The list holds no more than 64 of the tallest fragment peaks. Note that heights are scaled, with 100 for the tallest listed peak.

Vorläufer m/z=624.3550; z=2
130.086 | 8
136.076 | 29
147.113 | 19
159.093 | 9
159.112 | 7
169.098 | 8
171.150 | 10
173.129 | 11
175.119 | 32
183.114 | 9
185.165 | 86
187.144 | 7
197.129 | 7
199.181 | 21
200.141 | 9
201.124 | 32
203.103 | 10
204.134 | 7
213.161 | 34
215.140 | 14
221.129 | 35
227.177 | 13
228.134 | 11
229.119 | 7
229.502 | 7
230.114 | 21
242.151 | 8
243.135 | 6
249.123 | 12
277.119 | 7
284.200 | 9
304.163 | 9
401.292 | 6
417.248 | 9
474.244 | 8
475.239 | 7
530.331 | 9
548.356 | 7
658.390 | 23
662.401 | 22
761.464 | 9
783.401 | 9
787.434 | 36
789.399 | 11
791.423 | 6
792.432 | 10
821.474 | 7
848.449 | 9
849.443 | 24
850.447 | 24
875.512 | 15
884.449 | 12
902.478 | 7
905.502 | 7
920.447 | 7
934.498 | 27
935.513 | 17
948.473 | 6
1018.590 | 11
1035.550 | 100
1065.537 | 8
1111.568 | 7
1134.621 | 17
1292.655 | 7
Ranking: {"IVTFEQILER": "secure"}
Monoisotopic mass: 1246.6921 Da | Error: +2.7 ppm | Explained intensity: 38% | Cleavages seen: 9 of 9 | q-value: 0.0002 | Precursor neutral mass: 1246.695 Da
Ion assignments:
ion	m/z
y1+	175.119
a2+	185.165
b2+	213.161
y2+	304.163
y3+	417.248
y4+	530.331
y5+	658.390
y6+	787.434
y7+	934.498
y8+	1035.550
y9+	1134.621
Apparently also in the isolation window: TELRPGETLNVNFLLR (3+), giving y3+ 401.292, y4+ 548.356, y5+ 662.401, b7+ 783.401, y7+ 875.512, b8+ 884.449

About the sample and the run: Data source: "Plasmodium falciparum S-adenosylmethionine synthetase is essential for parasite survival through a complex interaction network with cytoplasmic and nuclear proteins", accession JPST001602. The sample: organism: Plasmodium falciparum; strain: NF54; extract: streptavidin pull-down of biotinylated proteins; method: nanoLC-MS/MS Orbitrap Exploris 480 DDA positive mode. Digested with trypsin. Fragmentation was done with HCD.